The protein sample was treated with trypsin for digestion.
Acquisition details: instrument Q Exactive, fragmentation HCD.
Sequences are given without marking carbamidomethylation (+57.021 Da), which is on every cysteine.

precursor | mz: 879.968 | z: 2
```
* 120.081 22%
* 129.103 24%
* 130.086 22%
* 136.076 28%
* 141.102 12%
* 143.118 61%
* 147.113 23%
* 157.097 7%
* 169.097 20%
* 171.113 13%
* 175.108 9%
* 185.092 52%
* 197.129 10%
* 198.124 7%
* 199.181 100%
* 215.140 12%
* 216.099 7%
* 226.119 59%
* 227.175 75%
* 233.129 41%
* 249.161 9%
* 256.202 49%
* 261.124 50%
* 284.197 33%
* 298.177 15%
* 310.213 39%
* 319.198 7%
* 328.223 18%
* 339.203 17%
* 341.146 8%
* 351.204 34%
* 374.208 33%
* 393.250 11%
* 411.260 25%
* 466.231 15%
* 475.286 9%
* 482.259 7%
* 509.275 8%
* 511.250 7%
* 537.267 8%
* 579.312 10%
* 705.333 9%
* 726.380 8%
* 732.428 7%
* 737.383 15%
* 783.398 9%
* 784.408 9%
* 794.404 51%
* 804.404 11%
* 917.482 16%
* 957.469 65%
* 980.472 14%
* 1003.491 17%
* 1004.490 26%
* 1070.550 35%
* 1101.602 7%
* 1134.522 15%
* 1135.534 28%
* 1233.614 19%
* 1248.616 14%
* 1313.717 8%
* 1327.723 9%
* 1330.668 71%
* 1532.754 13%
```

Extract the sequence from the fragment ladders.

The 2+ precursor at m/z 879.968 corresponds to a neutral mass of 1757.921 Da.

y series (read from the C-terminus; start 19.018, water plus a proton):
y1 147.113: +128.095 = K
y3 351.204: +204.091 = tentatively F + G, order unknown
y4 466.231: +115.027 = D
y5 579.312: +113.081 = L/I
y7 737.383: +158.071 = tentatively A + S, or G + T, order unknown
y8 794.404: +57.021 = G
y9 957.469: +163.065 = Y
y10 1070.550: +113.081 = L/I
y11 1233.614: +163.064 = Y
y12 1330.668: +97.054 = P
y14 1532.754: +202.086 = tentatively A + M, or T + T, order unknown
From the final y ion to the whole peptide (MH+): 226.17 = possibly L/I + L/I

b series from the N-terminal end, starting value H+ (1.007):
b2 227.175: +226.168 = possibly L/I + L/I
b3 328.223: +101.048 = T

Between the cleavages of b 328.223 and y 1330.668, by the precursor mass: 101.05 = T

Together the steps give <226.168>TTPYLYG<158.071>LD<204.091>K, with each open stretch written as its mass. I and L are not distinguished.

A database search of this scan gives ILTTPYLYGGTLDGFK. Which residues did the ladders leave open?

The gap of 226.168 is IL, calculated 226.168.
The gap of 158.071 is GT, calculated 158.069.
The gap of 204.091 is GF, calculated 204.090.
Peptide mass: 1757.924 Da (calculated).

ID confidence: 99%
Explained peaks:
a2+: 199.181
b2+: 227.175
y12+: 1330.668
y9+: 957.469
y8+: 794.404
internal PY: 261.124
internal PY-CO: 233.129
b3-H2O+: 310.213
y10+: 1070.550
y3+: 351.204
internal PYL: 374.208
imm. Y: 136.076
b4-H2O+: 411.260
y1-H2O+: 129.103
y1+: 147.113
y1-NH3+: 130.086
imm. F: 120.081
y11+: 1233.614
b3+: 328.223
y7+: 737.383
y4+: 466.231
y14+: 1532.754
internal LT: 215.140
internal LT-H2O: 197.129
y5+: 579.312
internal PYLY: 537.267
internal GGT: 216.099